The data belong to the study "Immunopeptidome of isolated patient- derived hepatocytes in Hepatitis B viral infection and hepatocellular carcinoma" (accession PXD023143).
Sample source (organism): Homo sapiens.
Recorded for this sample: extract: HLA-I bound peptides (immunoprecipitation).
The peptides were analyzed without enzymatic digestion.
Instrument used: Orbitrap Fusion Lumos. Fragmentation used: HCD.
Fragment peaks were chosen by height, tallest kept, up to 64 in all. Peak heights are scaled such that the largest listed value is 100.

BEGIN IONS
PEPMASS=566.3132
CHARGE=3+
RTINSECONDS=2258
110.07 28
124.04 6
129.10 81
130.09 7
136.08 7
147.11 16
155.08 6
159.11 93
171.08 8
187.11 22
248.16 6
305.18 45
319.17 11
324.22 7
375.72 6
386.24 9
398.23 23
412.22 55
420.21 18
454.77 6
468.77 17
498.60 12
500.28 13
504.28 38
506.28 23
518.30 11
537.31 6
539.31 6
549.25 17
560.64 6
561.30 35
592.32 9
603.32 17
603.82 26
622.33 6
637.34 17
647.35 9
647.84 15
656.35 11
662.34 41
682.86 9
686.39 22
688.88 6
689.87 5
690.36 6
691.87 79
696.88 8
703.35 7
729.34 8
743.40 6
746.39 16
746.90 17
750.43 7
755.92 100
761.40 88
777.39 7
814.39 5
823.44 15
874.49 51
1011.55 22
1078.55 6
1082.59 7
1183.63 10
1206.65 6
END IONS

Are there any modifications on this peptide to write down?
Nope.

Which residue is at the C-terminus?
Residue: lysine (K).

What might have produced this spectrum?
SVKAQTAHIVLEDGTK (high, 99%)

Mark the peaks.
- 110.07: imm. H
- 129.10: y1-H2O
- 130.09: y1-NH3
- 147.11: y1
- 159.11: a2
- 187.11: b2
- 248.16: y2
- 305.18: y3
- 386.24: b4
- 412.22: b8(2+)
- 420.21: y4
- 468.77: b9(2+)
- 504.28: y14(3+)
- 506.28: y9(2+)
- 518.30: b10(2+)
- 537.31: y15(3+)
- 549.25: y5
- 560.64: precursor-NH3(3+)
- 592.32: y11(2+)
- 647.35: y12-H2O(2+)
- 647.84: y12-NH3(2+)
- 656.35: y12(2+)
- 662.34: y6
- 682.86: y13-H2O(2+)
- 686.39: b7
- 691.87: y13(2+)
- 696.88: b13(2+)
- 743.40: y7-H2O
- 746.90: y14-H2O(2+)
- 755.92: y14(2+)
- 761.40: y7
- 823.44: b8
- 874.49: y8
- 1011.55: y9
- 1082.59: y10
- 1183.63: y11